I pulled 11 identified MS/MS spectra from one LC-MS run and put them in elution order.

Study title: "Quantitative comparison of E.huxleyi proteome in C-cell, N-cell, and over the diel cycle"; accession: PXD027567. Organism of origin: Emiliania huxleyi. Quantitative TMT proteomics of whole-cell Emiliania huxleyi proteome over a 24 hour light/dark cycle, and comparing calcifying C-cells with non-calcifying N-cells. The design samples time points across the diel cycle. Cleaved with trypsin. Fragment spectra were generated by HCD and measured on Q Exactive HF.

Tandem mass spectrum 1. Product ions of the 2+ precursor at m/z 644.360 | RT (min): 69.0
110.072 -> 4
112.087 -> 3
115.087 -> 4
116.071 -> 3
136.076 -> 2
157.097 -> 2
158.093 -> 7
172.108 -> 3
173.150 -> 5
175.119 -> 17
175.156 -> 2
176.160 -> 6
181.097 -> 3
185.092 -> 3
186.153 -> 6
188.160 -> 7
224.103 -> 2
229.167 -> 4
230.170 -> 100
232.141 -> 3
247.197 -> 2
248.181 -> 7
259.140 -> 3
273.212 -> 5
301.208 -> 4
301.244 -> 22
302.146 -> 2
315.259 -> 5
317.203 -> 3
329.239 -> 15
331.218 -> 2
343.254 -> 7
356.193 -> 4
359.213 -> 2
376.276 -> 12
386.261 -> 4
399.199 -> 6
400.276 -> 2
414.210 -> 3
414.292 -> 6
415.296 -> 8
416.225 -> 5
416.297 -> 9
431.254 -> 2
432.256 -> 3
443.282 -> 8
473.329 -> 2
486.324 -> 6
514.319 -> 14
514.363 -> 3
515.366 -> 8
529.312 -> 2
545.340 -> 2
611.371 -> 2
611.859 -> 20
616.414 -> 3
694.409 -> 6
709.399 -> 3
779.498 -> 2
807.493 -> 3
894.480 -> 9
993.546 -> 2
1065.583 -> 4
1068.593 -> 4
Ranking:
1. [+229.1629]-VGGAPM[+15.9949]LPSGR selected as M+1 (confidence 0.99)
Matched peaks: tag ion (230.170), a1 (301.244), precursor-CH4SO(2+) (611.859), y1 (175.119), b1 (329.239), b4 (514.319), y10-CH4SO (894.480), b3 (443.282), y1-NH3 (158.093), y4-NH3 (399.199), b6-CH4SO (694.409), a4 (486.324), y4 (416.225), b2 (386.261), y7-CH4SO (709.399), b7-CH4SO (807.493), y2 (232.141), y8-NH3(2+) (414.210), imm. R-NH3 (112.087), y5 (529.312), y3-NH3 (302.146), b5 (611.371)

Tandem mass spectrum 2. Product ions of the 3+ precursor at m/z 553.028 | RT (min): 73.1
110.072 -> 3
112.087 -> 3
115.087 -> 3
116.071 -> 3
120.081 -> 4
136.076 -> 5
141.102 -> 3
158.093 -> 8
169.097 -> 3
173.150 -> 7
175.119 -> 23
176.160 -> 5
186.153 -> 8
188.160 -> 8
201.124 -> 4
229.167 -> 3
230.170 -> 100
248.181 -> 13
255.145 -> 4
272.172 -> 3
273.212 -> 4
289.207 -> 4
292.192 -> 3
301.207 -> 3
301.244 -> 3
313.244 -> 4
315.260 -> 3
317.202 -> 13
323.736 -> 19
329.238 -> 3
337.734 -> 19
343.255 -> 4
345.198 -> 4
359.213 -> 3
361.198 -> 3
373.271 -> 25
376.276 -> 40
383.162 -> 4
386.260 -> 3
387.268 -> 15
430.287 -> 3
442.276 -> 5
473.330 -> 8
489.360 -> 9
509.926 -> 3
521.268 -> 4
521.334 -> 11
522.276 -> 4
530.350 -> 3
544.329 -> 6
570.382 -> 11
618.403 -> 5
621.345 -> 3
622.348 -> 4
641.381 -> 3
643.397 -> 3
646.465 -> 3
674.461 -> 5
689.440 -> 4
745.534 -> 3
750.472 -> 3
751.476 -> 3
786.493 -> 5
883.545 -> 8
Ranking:
1. [+229.1629]-SK[+229.1629]VPPAELK[+229.1629] selected as M+1 (confidence 0.99)
Matched peaks: tag ion (230.170), y1 (376.276), b2(2+) (337.734), b3(2+) (387.268), b1 (317.202), y2 (489.360), y6 (883.545), b2 (674.461), y6(2+) (442.276), y5 (786.493), y3 (618.403), y4 (689.440), a1 (289.207), a3 (745.534), a2 (646.465)

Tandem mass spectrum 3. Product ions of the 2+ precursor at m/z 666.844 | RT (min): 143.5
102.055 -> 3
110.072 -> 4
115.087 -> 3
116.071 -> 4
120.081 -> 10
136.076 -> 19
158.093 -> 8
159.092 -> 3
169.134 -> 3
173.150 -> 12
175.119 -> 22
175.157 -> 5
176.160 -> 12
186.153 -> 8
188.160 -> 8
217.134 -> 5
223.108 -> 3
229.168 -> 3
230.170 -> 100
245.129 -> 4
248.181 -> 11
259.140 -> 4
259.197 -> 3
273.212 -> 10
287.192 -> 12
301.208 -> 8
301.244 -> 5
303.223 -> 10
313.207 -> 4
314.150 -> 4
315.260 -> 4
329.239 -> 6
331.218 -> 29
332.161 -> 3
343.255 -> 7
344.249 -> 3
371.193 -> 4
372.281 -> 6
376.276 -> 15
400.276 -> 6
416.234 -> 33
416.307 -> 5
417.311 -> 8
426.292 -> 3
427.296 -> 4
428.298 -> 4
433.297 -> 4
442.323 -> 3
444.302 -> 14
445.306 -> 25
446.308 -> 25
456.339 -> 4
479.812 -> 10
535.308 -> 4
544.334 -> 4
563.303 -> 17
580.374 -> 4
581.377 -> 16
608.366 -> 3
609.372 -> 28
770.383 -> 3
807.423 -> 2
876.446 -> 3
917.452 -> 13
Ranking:
1. [+229.1629]-ADFPFSYTR (confidence 0.99)
Matched peaks: tag ion (230.170), b2 (416.234), y1 (175.119), imm. Y (136.076), b3 (563.303), y7 (917.452), a1 (273.212), imm. F (120.081), b1 (301.208), y1-NH3 (158.093), PFS-H2O internal (314.150), y2-NH3 (259.140), a3 (535.308), b6-H2O (876.446), PFS internal (332.161), y6 (770.383), b5 (807.423)

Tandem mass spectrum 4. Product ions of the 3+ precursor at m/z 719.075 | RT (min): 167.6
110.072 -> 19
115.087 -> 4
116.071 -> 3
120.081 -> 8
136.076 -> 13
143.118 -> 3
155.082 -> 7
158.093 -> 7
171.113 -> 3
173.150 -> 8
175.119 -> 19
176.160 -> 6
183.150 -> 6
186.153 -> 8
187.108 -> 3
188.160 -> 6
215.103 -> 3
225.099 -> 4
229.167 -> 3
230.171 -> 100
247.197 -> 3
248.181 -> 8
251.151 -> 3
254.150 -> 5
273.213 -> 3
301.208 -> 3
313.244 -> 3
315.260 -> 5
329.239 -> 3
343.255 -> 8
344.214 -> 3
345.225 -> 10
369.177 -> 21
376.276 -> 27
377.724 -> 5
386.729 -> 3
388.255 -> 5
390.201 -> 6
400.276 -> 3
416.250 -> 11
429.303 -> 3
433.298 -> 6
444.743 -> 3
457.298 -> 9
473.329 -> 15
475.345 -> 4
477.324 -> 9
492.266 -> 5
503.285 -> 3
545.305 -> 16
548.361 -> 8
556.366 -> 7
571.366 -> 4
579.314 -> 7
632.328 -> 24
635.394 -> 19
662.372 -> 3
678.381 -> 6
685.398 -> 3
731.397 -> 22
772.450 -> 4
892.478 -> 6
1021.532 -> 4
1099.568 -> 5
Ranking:
1. [+229.1629]-C[+57.0215]LEVPGVDVAIHSATK[+229.1629] selected as M+1 (confidence 0.99)
Matched peaks: tag ion (230.171), y1 (376.276), b3 (632.328), b4 (731.397), PGVD internal (369.177), imm. H (110.072), y4 (635.394), y2 (477.324), y3 (548.361), b1 (390.201), y5-H2O(2+) (377.724), b8 (1099.568), VPG internal (254.150), y5 (772.450), b2 (503.285), y5(2+) (386.729)

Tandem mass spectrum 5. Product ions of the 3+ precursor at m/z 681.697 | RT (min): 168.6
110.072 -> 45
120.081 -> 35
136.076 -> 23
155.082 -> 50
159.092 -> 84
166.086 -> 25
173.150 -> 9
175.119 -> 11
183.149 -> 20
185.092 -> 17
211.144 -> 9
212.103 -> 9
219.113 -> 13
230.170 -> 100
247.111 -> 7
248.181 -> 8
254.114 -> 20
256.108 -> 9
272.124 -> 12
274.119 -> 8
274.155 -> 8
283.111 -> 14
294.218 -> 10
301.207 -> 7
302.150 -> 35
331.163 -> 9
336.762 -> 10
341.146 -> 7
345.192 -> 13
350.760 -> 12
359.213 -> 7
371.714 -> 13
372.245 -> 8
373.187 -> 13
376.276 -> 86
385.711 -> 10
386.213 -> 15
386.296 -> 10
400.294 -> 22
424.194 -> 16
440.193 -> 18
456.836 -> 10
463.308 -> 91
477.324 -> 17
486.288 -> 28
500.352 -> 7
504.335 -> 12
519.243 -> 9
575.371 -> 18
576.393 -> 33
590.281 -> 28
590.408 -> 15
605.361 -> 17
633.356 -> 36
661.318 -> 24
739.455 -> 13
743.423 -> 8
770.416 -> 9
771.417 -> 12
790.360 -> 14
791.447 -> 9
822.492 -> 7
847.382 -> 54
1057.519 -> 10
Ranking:
1. [+229.1629]-EC[+57.0215]AAEGPLVM[+15.9949]YISK[+229.1629] selected as M+1 (confidence 0.99)
Matched peaks: tag ion (230.170), y2 (463.308), y1 (376.276), b6 (847.382), y3 (576.393), b3 (590.281), b4 (661.318), imm. Y (136.076), AAE-H2O internal (254.114), b5 (790.360), y4 (739.455), AAE internal (272.124), b8 (1057.519), b2 (519.243), y5-CH4SO (822.492), b1 (359.213)

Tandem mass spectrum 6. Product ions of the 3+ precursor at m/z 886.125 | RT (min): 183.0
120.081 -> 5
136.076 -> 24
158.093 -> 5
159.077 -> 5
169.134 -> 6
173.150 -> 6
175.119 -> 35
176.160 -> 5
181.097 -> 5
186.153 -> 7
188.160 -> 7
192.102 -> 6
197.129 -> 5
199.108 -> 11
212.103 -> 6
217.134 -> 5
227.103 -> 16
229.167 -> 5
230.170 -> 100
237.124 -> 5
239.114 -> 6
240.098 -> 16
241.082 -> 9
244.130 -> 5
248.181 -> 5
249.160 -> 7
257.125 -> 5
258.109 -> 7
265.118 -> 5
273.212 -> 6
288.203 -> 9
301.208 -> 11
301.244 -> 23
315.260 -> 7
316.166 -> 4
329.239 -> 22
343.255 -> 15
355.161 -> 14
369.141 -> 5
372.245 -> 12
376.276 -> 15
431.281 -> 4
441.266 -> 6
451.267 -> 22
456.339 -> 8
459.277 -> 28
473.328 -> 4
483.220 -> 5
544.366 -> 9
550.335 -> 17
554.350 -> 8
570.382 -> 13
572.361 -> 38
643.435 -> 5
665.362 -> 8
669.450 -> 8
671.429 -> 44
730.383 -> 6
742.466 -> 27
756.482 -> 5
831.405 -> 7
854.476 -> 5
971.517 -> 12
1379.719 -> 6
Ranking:
1. [+229.1629]-AASLVAPEQQEEYSSAVDVYIR selected as M+2 (confidence 0.98)
Matched peaks: tag ion (230.170), b5 (671.429), b4 (572.361), y1 (175.119), b3 (459.277), b6 (742.466), imm. Y (136.076), y3 (451.267), y4 (550.335), PEQ internal (355.161), b2 (372.245), b1 (301.208), a4 (544.366), y2 (288.203), y5 (665.362), b4-H2O (554.350), b3-H2O (441.266), a1 (273.212), a5 (643.435), PEQQ internal (483.220), y1-NH3 (158.093), a3 (431.281)

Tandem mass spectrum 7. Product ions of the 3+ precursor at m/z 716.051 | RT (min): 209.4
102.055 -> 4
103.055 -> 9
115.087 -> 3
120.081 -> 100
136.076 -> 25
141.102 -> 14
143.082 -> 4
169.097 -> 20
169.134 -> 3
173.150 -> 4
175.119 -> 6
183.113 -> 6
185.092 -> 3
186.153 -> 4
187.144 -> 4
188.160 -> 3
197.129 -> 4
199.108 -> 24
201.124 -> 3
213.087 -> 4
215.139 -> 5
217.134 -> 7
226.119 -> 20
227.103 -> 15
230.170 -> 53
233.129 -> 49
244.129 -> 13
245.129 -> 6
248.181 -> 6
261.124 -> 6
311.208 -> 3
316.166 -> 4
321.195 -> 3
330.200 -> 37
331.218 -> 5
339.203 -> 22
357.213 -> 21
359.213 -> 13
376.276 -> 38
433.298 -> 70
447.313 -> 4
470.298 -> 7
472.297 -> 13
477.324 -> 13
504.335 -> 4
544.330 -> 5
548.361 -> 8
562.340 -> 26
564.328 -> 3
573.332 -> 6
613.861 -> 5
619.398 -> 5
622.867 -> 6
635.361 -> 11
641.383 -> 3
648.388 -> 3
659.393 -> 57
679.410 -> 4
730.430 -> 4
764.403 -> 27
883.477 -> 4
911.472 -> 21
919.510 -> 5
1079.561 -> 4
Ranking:
1. [+229.1629]-ELYEFPAFPYPEGK[+229.1629] selected as M+1 (confidence 0.99)
Matched peaks: imm. F (120.081), y2 (433.298), y4 (659.393), tag ion (230.170), PY-CO internal (233.129), y1 (376.276), y4(2+) (330.200), b4 (764.403), y3 (562.340), imm. Y (136.076), PE-CO internal (199.108), b5 (911.472), PA internal (169.097), PE internal (227.103), PA-CO internal (141.102), b2 (472.297), b1 (359.213), b3 (635.361), FP-CO internal (217.134), FP internal (245.129), PY internal (261.124), a1 (331.218), y6 (919.510), y3-H2O (544.330), imm. E (102.055), b7 (1079.561), a5 (883.477), FPA internal (316.166), y4-H2O (641.383), y4-H2O(2+) (321.195)

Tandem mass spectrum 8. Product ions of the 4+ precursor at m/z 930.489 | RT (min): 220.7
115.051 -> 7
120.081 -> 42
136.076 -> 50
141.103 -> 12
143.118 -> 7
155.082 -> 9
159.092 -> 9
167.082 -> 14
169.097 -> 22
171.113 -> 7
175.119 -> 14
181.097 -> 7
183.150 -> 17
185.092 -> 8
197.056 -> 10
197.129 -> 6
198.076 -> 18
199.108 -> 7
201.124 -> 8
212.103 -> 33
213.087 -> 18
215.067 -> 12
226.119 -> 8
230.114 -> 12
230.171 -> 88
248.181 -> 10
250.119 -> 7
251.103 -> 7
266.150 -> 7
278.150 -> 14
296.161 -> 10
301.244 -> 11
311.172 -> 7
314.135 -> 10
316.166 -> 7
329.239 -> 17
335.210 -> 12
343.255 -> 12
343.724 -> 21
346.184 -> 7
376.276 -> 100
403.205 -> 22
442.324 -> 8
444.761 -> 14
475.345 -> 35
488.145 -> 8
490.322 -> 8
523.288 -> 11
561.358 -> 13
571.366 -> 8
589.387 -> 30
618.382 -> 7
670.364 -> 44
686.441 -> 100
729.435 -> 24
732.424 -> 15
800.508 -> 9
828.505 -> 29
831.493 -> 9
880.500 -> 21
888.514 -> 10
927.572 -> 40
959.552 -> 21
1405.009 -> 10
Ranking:
1. [+229.1629]-VLETGVVPPTINYQTPDPDC[+57.0215]DLDYVPNVK[+229.1629] selected as M+2 (confidence 0.90)
Matched peaks: y4 (686.441), y1 (376.276), tag ion (230.171), imm. Y (136.076), b7 (927.572), y2 (475.345), PN internal (212.103), y3 (589.387), b6 (828.505), b5 (729.435), y4(2+) (343.724), PD internal (213.087), b1 (329.239), PPT-H2O internal (278.150), y4-NH3(2+) (335.210), QT internal (230.114), PPTIN internal (523.288), a1 (301.244), TPD internal (314.135), PPT internal (296.161), a6 (800.508), b3 (571.366), PD-CO internal (185.092), DPDC[+57.0215] internal (488.145), b2 (442.324), PT-H2O internal (181.097), PT internal (199.108), PT-CO internal (171.113), VPN internal (311.172), VP internal (197.129)

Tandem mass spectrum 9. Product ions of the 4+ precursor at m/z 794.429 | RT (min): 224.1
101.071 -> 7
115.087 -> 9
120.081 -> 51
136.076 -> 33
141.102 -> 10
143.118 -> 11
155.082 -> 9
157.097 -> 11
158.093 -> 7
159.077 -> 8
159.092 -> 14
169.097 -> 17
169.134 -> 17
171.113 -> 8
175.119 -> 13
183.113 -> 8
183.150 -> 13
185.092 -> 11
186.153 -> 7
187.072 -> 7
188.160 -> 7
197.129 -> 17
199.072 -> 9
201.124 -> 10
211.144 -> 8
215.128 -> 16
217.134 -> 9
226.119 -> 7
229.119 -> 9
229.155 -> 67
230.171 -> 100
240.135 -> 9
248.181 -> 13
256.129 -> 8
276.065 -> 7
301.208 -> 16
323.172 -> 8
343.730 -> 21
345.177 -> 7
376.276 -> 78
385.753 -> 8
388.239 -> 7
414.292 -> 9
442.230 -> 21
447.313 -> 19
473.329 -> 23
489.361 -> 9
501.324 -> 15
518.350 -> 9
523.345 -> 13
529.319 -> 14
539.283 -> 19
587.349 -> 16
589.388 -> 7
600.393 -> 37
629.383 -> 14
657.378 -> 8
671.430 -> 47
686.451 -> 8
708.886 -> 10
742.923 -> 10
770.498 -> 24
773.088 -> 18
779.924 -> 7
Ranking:
1. [+229.1629]-GTLVAVLDTGC[+57.0215]DLAAAGLQETSDGRPK[+229.1629] selected as M+1 (confidence 0.90)
Matched peaks: tag ion (230.171), y1 (376.276), b5 (671.430), b4 (600.393), b6 (770.498), y2 (473.329), y4(2+) (343.730), b3 (501.324), y11(2+) (708.886), y4 (686.451), imm. Q (101.071), b2 (388.239), y13(2+) (779.924)

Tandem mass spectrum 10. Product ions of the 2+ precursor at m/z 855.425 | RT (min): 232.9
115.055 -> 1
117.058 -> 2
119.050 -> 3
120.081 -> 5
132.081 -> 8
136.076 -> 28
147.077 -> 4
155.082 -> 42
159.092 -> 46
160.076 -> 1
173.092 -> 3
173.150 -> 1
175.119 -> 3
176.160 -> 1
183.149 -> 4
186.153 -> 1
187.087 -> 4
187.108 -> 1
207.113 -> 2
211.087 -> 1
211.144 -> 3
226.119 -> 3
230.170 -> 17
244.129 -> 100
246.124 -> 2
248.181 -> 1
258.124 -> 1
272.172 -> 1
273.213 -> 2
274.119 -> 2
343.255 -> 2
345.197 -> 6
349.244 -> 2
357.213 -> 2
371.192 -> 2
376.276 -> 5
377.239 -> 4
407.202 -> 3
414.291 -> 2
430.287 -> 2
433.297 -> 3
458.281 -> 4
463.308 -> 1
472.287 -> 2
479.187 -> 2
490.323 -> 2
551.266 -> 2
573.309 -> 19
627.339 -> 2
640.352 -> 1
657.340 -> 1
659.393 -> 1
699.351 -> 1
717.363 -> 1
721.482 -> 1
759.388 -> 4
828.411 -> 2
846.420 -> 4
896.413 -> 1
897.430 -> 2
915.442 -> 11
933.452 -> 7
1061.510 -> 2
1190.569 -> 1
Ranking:
1. [+229.1629]-DIDWSSWAYIPGA (confidence 0.99)
Matched peaks: y3 (244.129), imm. W (159.092), PG internal (155.082), imm. Y (136.076), b3 (573.309), tag ion (230.170), b6-H2O (915.442), b6 (933.452), b1 (345.197), IP-CO internal (183.149), b5 (846.420), y2 (147.077), b4 (759.388), b2 (458.281), y3-H2O (226.119), IP internal (211.144), y4 (357.213), WS internal (274.119), b5-H2O (828.411), WS-CO internal (246.124), a2 (430.287), WA internal (258.124), b8 (1190.569)

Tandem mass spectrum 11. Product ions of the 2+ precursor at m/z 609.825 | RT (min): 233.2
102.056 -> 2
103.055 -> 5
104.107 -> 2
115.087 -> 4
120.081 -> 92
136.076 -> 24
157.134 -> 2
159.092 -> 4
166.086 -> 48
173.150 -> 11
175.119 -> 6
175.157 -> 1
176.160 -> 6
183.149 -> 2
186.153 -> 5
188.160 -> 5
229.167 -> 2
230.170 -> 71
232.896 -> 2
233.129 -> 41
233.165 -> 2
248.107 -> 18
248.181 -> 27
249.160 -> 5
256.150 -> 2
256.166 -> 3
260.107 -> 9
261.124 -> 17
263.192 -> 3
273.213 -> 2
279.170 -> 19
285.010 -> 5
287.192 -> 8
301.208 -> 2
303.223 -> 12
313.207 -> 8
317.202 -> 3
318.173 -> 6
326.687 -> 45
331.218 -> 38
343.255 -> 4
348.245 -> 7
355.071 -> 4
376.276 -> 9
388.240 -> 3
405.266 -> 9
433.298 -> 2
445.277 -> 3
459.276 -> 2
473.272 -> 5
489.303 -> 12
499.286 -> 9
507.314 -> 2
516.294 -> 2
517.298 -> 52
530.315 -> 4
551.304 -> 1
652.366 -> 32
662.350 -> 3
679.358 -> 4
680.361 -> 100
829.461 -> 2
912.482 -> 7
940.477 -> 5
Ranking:
1. [+229.1629]-TWYPYLF (confidence 0.90)
Matched peaks: b3 (680.361), imm. F (120.081), tag ion (230.170), b2 (517.298), y1 (166.086), YP-CO internal (233.129), b1 (331.218), a3 (652.366), imm. Y (136.076), y2 (279.170), YP internal (261.124), a2 (489.303), a1 (303.223), b2-H2O (499.286), a5 (912.482), b5 (940.477), imm. W (159.092), b3-H2O (662.350)